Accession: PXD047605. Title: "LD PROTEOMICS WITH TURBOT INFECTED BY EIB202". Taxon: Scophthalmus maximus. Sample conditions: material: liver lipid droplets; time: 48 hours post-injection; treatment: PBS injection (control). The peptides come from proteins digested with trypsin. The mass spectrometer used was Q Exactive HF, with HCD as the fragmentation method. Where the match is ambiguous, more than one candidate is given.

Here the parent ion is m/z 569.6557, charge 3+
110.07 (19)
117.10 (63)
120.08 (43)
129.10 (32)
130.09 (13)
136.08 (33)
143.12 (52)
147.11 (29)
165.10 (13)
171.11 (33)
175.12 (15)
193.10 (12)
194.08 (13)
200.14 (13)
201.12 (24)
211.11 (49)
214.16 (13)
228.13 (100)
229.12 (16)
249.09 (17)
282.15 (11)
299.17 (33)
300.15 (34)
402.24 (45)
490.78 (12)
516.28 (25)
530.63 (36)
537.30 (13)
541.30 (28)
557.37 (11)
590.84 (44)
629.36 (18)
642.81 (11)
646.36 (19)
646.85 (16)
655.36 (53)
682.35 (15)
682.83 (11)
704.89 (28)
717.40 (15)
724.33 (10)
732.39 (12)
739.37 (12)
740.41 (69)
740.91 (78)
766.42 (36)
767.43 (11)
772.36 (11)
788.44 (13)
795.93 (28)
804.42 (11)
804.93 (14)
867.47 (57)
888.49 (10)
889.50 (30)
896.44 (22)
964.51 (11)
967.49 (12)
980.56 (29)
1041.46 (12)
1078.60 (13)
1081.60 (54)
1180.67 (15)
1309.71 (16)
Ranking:
1. VQAVEVTITHLNPGTK (99%)
Modified residues: none
Calculated mass: 1705.9363 Da
Error: +5.3 ppm
Intensity explained: 68%
Bonds covered: 12 of 15
Measured neutral mass: 1705.945 Da
Peaks accounted for: 110.07 H immonium, 129.10 y1-H2O, 130.09 y1-NH3, 143.12 internal-AV-CO, 147.11 y1, 171.11 internal-AV, 200.14 a2, 201.12 internal-VT, 211.11 b2-NH3, 228.13 b2, 229.12 internal-VE, 282.15 b3-NH3, 299.17 b3, 300.15 internal-AVE, 402.24 y4, 490.78 y9²⁺, 516.28 y5, 541.30 y10²⁺, 590.84 y11²⁺, 629.36 y6, 646.36 y12-H2O²⁺, 646.85 y12-NH3²⁺, 655.36 y12²⁺, 704.89 y13²⁺, 740.41 y14²⁺, 740.91 y14²⁺ isotope, 766.42 y7, 795.93 y15-NH3²⁺, 867.47 y8, 980.56 y9, 1078.60 b10, 1081.60 y10, 1180.67 y11, 1309.71 y12